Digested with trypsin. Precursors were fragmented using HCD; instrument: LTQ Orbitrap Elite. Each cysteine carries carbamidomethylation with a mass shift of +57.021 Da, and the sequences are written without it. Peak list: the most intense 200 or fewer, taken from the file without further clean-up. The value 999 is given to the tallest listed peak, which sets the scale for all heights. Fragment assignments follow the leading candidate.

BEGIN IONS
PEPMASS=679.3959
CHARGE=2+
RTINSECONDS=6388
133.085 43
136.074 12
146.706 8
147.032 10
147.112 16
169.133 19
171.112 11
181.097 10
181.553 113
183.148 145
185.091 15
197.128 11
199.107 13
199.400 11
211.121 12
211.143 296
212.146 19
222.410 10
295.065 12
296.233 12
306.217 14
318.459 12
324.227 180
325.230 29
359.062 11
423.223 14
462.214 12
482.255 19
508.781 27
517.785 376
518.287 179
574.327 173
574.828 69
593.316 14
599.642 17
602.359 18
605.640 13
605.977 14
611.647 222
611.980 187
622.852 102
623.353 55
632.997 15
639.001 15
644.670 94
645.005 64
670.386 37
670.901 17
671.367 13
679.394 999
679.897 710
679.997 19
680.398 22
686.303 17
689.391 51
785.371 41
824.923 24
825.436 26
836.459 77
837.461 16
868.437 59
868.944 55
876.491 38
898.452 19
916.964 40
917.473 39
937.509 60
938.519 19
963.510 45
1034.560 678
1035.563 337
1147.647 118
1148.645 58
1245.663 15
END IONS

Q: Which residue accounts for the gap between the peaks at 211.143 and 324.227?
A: The gap amounts to 113.084; the matching residue is leucine or isoleucine (L/I) at residue mass 113.084.

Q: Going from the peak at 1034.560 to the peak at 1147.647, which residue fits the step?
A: The match is leucine or isoleucine (L/I): gap 113.087, residue mass 113.084.

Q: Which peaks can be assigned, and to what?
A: 602.359 y5; 689.391 y6 +S; 836.459 y7 +F; 937.509 y8 +T; 1034.560 y9 +P; 517.785 y9^2; 1147.647 y10 +L; 574.327 y10^2; 622.852 y11^2 +P; 211.143 b2 +LP; 324.227 b3 +L; 508.781 y9-18^2; 306.217 b3-18; 183.148 a2; 296.233 a3; 670.386 precursor-18^2; 679.394 precursor^2; 171.112 internal PT-28; 181.097 internal PT-18; 199.107 internal PT; 212.146 b2 iso1; 325.230 b3 iso1; 518.287 y9^2 iso1; 574.828 y10^2 iso1; 623.353 y11^2 iso1; 679.897 precursor^2 iso1; 680.398 precursor^2 iso2; 837.461 y7 iso1; 938.519 y8 iso1; 1035.563 y9 iso1; 1148.645 y10 iso1

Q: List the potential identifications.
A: LPLPTFSSLNLR (99%)

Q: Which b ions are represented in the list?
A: b2 and b3.

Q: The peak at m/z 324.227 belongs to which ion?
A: m/z 324.227 is b3: the first 3 residues (LPL), charge 1+.